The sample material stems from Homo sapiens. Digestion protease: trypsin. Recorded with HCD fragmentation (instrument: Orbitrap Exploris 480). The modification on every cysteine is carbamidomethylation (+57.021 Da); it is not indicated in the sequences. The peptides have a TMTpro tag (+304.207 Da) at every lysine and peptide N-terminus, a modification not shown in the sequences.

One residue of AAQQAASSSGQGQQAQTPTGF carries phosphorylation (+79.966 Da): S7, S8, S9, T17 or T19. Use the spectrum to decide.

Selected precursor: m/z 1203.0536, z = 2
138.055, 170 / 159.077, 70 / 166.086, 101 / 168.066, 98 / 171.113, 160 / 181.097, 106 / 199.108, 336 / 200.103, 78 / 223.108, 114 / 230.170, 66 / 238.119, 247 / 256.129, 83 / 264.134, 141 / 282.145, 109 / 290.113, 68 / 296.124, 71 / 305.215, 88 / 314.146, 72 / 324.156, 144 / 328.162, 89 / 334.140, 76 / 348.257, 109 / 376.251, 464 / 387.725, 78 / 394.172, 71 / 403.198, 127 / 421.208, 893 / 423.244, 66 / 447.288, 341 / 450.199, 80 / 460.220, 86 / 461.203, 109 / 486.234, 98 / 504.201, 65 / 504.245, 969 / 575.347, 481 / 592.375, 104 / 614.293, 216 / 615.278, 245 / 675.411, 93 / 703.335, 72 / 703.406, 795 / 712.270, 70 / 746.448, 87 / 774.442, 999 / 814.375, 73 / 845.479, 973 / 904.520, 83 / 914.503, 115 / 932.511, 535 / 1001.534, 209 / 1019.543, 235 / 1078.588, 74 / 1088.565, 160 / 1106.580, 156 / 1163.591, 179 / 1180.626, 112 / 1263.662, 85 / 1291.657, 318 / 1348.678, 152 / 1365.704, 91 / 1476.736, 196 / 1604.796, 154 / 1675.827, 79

The signal assigned to y3+ at 324.156 and y4+ at 421.208 is compatible with T17 and not with T19. Modification at T17 explains b10+ at 1163.591, b11+ at 1291.657 and b13+ at 1476.736; modification at S9 does not. The ion evidence from b8+ at 1019.543, b11+ at 1291.657 and b13+ at 1476.736 matches a modified T17 and not a modification on S8. Site assignment: T17 (AAQQAASSSGQGQQAQT(+79.97)PTGF).

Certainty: 99%
What each peak is: 166.086 [y1+ +F], 223.108 [y2+ +G], 324.156 [y3+ +T], 421.208 [y4+ +P], 376.251 [b1+ +A], 447.288 [b2+ +A], 575.347 [b3+ +Q], 703.406 [b4+ +Q], 774.442 [b5+ +A], 845.479 [b6+ +A], 932.511 [b7+ +S], 1019.543 [b8+ +S], 1106.580 [b9+ +S], 1163.591 [b10+ +G], 1291.657 [b11+ +Q], 1348.678 [b12+ +G], 1476.736 [b13+ +Q], 1604.796 [b14+ +Q], 1675.827 [b15+ +A], 403.198 [y4-H2O+], 504.245 [y5-H3PO4+], 712.270 [y6-H2O+], 703.335 [y7-H3PO4+], 914.503 [b7-H2O+], 1001.534 [b8-H2O+], 1088.565 [b9-H2O+], 348.257 [a1+], 675.411 [a4+], 746.448 [a5+], 904.520 [a7+], 1078.588 [a9+], 1263.662 [a11+], 159.077 [internal-AS], 171.113 [internal-PT-CO], 181.097 [internal-PT-H2O], 199.108 [internal-PT], 200.103 [internal-AQ], 238.119 [internal-PTG-H2O], 256.129 [internal-PTG], 314.146 [internal-QGQ], 328.162 [internal-AQQ], 305.215 [cleaved tag]